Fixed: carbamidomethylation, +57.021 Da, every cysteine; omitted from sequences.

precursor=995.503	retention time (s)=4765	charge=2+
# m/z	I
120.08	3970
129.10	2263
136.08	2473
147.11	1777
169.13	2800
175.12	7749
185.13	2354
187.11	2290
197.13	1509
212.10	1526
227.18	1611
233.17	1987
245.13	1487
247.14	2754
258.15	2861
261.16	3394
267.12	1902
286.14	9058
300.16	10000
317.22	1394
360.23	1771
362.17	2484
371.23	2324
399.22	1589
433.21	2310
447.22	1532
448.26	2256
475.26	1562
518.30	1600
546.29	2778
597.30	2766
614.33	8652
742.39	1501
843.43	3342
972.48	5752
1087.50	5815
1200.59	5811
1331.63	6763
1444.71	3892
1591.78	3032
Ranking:
1. IADVFLMLDETQPNLDR, 0.99
Modified residues: none | Elemental formula: C87H140N22O29S | Bonds covered: 12 of 16 | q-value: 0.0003 | From protein: Cyclic nucleotide-binding protein (TDE_2616, Q73JF9) | Position in protein: 133-149 | Observed mass: 1988.991 Da | Residues the ladder does not order: I1-A2, P13-D16
Fragment ions:
- imm. F, 120.08
- y1, 175.12
- b2, 185.13
- internal PN, 212.10
- internal FL-CO, 233.17
- internal LM, 245.13
- internal VF, 247.14
- internal FL, 261.16
- internal ADV, 286.14
- b3, 300.16
- internal VFL, 360.23
- internal DVF, 362.17
- a4, 371.23
- b4, 399.22
- internal ADVF, 433.21
- internal DVFL, 475.26
- a5, 518.30
- b5, 546.29
- y5-NH3, 597.30
- y5, 614.33
- y6, 742.39
- y7, 843.43
- y8, 972.48
- y9, 1087.50
- y10, 1200.59
- y11, 1331.63
- y12, 1444.71
- y13, 1591.78

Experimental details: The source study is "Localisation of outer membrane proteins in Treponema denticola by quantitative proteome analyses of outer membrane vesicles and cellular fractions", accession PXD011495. The sample was obtained from Treponema denticola ATCC 35405. Recorded for this sample: strain: ATCC 35405. The digesting enzyme was trypsin. Acquired on Q Exactive with HCD.